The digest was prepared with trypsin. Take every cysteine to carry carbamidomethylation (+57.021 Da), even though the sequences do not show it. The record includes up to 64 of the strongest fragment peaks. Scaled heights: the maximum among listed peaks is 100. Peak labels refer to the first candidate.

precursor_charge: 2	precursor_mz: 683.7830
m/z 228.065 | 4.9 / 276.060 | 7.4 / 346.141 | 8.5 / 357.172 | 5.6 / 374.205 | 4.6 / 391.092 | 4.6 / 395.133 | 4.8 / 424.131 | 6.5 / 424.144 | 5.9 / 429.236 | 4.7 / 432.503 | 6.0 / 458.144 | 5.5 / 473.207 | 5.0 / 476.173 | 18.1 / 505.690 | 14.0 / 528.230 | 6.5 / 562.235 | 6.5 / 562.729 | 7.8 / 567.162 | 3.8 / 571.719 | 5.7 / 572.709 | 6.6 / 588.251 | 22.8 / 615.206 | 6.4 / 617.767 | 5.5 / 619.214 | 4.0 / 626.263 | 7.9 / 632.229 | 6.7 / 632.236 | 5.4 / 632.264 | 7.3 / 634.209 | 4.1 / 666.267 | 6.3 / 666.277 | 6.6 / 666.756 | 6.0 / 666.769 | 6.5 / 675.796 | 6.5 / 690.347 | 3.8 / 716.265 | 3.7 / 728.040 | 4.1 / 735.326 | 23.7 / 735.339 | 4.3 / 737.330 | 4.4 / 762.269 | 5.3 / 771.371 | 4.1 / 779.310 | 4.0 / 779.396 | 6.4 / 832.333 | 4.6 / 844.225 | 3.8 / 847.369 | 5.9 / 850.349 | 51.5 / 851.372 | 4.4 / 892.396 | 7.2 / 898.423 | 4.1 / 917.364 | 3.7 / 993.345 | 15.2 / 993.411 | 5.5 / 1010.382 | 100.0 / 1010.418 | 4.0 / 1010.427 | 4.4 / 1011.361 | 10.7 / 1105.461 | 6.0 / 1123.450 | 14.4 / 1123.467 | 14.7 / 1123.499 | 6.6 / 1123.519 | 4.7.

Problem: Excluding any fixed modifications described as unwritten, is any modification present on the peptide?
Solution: Affirmative: phosphorylation on Y8.

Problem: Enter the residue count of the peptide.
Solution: 10 residues.

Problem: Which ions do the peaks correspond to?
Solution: y4 (588.251), y5 (735.326), y6 (850.349), y7 (1010.382), y7(2+) (505.690), y8 (1123.467), y8(2+) (562.235), y9(2+) (626.263), b3 (357.172), b5 (632.236), b6 (779.310), b7 (892.396), y3-NH3 (458.144), y6-H2O (832.333), y7-NH3 (993.345), y8-H2O (1105.461), b5-NH3 (615.206), b6-NH3 (762.269), internal DFLY[Phospho] (619.214)

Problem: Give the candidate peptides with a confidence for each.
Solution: DQICDFLY[Phospho]GR (99%)

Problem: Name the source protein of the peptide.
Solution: ATP-dependent DNA helicase Q4 (RECQL4, O94761), residues 1049 to 1058.